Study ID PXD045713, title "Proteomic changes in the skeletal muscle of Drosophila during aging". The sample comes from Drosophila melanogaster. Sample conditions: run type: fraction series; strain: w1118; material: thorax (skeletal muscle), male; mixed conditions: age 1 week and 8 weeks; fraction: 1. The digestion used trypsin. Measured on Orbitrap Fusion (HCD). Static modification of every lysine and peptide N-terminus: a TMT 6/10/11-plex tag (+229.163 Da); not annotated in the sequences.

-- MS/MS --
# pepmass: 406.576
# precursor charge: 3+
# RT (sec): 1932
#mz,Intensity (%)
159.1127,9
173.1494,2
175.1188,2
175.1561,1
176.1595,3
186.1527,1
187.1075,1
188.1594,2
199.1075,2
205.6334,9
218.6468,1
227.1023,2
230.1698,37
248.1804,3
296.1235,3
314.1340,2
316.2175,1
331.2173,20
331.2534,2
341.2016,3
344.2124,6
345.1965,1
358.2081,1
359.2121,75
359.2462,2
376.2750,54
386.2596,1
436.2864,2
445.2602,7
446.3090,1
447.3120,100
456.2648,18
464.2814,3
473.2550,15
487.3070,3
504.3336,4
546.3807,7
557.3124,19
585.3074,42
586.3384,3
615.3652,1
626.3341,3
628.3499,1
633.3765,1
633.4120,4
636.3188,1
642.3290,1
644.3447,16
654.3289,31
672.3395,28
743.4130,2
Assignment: EPESVAK, probability 99%
Modified residues: only the fixed ones
Chemical formula: C48[13C]8H94N10[15N]2O17
Monoisotopic mass: 1216.7069 Da
Matched intensity: 84%
Backbone bonds with an ion: 6 of 6
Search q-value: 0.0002
Species: Drosophila melanogaster
Measured neutral mass: 1216.706 Da
Stretches of unproven order: none
Assigned peaks:
376.2750,y1
447.3120,y2
546.3807,y3
633.4120,y4
359.2121,b1
456.2648,b2
585.3074,b3
672.3395,b4
359.2462,y1-NH3
654.3289,b4-H2O
331.2173,a1
557.3124,a3
644.3447,a4
159.1127,int SV-CO
187.1075,int SV
199.1075,int PE-CO
227.1023,int PE
296.1235,int PES-H2O
314.1340,int PES
230.1698,tag ion